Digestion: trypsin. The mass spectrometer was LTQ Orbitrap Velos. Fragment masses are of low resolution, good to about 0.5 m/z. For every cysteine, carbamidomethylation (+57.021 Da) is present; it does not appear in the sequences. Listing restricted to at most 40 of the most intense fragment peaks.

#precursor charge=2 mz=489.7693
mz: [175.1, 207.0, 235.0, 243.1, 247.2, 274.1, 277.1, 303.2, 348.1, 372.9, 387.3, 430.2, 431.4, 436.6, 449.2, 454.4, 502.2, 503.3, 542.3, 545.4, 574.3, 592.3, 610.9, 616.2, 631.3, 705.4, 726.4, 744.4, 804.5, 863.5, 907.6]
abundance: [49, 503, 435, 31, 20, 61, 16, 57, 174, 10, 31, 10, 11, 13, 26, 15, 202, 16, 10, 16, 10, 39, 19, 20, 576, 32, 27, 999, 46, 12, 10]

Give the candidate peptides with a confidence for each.
1. AYLEDIVR: 99%

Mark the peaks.
175.1: y1; 274.1: y2; 387.3: y3; 502.2: y4; 631.3: y5; 744.4: y6; 235.0: b2; 348.1: b3; 592.3: b5; 705.4: b6; 804.5: b7; 726.4: y6-H2O; 207.0: a2; 449.2: a4; 503.3: y4 iso1

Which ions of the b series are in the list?
b2, b3, b5, b6 and b7.

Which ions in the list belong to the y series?
y1, y2, y3, y4, y5 and y6.

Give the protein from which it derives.
Histone H4 (CGC21_24545, A0A504Y0F7), residues 59 to 66; number of other genes with the same peptide: 3.

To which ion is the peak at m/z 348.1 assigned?
The peak at m/z 348.1 is b3: the first 3 residues (AYL), charge 1+.